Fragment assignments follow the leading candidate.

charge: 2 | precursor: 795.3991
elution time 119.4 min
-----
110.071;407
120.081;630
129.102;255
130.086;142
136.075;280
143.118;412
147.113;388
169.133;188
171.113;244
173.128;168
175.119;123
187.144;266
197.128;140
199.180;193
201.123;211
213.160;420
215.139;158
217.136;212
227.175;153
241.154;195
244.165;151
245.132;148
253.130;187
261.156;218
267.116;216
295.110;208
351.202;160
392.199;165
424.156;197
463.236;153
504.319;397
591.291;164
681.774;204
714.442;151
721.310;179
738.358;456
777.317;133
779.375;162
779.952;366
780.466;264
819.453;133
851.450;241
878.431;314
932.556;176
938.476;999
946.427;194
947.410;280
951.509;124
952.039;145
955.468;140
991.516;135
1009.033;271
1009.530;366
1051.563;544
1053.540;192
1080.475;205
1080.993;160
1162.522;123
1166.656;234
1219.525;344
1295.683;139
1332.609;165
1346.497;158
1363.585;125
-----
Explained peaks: 120.081 immonium F; 129.102 y1-18; 130.086 y1-17; 147.113 y1; 267.116 a2; 295.110 b2; 424.156 b3; 504.319 y4; 819.453 y7; 932.556 y8; 1166.656 y10; 1295.683 y11
Sequences that fit:
1. M[Oxidation]FESFIESVPLFK (high)
Modified residues: oxidation on M1 | Molecular formula: C76H112N14O21S | Calculated mass: 1588.7847 Da | Precursor error: -0.7 ppm | Share of listed intensity explained: 20% | Bond coverage: 6 of 12 | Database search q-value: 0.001 | From protein: cAMP-dependent protein kinase type II-alpha regulatory subunit (Prkar2a, P12368) | Location: 248-260 | Protein's organism: Rattus norvegicus

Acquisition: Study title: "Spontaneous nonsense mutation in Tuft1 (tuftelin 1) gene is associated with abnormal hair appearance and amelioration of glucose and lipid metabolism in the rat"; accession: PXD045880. The biological material was derived from Rattus norvegicus. Liver powder solubilised in 1% SDS, reduced with TCEP, alkylated with MMTS, SP4 cleanup, Lys-C/trypsin digestion, C18 desalting; 50 cm C18 nanoLC, 120 min gradient, Orbitrap Exploris 480 DDA with FAIMS (-40/-60 V). Sample conditions: strain: BXH6 recombinant inbred; material: liver; genotype: Tuft1 nonsense mutant. Proteolytic enzyme: trypsin. How were the spectra acquired? On Orbitrap Exploris 480, using HCD.